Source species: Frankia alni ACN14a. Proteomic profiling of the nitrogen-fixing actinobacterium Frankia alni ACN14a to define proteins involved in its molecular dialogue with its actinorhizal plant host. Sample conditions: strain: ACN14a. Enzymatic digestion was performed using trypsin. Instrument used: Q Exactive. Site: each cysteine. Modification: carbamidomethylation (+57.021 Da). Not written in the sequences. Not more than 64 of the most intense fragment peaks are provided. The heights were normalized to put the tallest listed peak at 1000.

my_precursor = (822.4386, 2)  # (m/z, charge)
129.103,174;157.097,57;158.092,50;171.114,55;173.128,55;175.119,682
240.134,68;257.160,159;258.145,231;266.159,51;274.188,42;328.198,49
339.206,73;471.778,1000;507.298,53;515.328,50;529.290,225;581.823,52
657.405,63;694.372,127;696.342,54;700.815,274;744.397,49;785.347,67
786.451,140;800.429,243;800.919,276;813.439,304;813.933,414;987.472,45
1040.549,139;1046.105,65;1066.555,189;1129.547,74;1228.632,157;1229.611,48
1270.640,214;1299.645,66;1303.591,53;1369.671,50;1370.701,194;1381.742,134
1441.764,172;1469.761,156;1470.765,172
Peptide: GVTVTEDREAAVAAVR (secure)
PTMs: none
Precursor mass error: -0.7 ppm
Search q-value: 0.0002
Protein match: Phosphoribosylamine--glycine ligase (purD, Q0RBA0)
Location: 152-167
Neutral mass: 1642.863 Da
Order not shown by the fragments: G1-V2, V4-E6
Peak labels: 471.778 -> y9 2+, 175.119 -> y1, 813.933 -> precursor-NH3 2+, 813.439 -> precursor-H2O 2+, 258.145 -> b3, 529.290 -> y10 2+, 1270.640 -> y12-NH3, 1370.701 -> b14, 129.103 -> a2, 1441.764 -> a15, 1470.765 -> y14-NH3, 257.160 -> y2-NH3, 1228.632 -> b12, 1469.761 -> b15, 786.451 -> y8, 1040.549 -> y10-NH3, 1129.547 -> b11, 339.206 -> b4-H2O, 240.134 -> b3-H2O, 1299.645 -> b13, 657.405 -> y7, 157.097 -> b2, 171.114 -> internal AV, 515.328 -> y5, 158.092 -> y1-NH3, 328.198 -> y3-NH3, 744.397 -> y14 2+, 987.472 -> b9, 274.188 -> y2